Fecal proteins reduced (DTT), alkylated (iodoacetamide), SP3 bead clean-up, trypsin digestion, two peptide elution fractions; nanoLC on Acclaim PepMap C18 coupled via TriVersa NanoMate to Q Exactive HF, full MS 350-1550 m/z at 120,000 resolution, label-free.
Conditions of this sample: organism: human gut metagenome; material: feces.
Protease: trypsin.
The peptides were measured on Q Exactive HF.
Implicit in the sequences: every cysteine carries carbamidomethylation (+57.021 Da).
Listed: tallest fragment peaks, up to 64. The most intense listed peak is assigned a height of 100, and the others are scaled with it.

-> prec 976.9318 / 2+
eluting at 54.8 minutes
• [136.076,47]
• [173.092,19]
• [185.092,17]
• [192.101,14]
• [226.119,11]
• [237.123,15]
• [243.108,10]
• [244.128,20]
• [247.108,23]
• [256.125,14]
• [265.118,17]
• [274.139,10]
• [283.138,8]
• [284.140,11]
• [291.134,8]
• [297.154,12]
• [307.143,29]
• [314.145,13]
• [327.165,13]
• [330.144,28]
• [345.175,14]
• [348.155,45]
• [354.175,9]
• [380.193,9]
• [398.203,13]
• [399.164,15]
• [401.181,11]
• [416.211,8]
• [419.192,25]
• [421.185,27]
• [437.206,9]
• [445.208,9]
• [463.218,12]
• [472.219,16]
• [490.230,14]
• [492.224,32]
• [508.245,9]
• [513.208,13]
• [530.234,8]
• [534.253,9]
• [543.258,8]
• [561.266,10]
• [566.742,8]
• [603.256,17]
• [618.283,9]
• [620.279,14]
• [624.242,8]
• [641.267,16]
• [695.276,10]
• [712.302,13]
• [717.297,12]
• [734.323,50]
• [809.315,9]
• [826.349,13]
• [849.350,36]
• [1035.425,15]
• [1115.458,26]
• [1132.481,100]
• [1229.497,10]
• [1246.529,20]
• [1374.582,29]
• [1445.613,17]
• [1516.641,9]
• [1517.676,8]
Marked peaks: 307.143: y2 +CK | 421.185: y3 +N | 492.224: y4 +A | 620.279: y5 +Q | 734.323: y6 +N | 849.350: y7 +D | 1035.425: y8 +W | 1132.481: y9 +P | 566.742: y9++ | 1246.529: y10 +N | 1374.582: y12 +GA | 1445.613: y13 +A | 1516.641: y14 +A | 265.118: b2 +YT | 437.206: b4 +TA | 508.245: b5 +A | 603.256: y5-NH3 | 717.297: y6-NH3 | 1115.458: y9-NH3 | 1229.497: y10-NH3 | 247.108: b2-H2O | 348.155: b3-H2O | 419.192: b4-H2O | 490.230: b5-H2O | 561.266: b6-H2O | 618.283: b7-H2O | 237.123: a2 | 173.092: internal TA | 226.119: internal TAA-H2O | 243.108: internal NQ | 244.128: internal TAA | 274.139: internal TTA | 283.138: internal ANP | 284.140: internal PW | 314.145: internal NQA | 345.175: internal TTAA | 399.164: internal PWD | 513.208: internal NPWD | 641.267: internal PWDNQ | 712.302: internal PWDNQA | 136.076: immonium Y
Putative peptide: YTTAAAGANPWDNQANCK
Certainty: confident
Alternatives: none close
Modified residues: only the fixed ones
Elemental formula: C82H121N25O29S
Error: +0.4 ppm
Precursor neutral mass: 1951.849 Da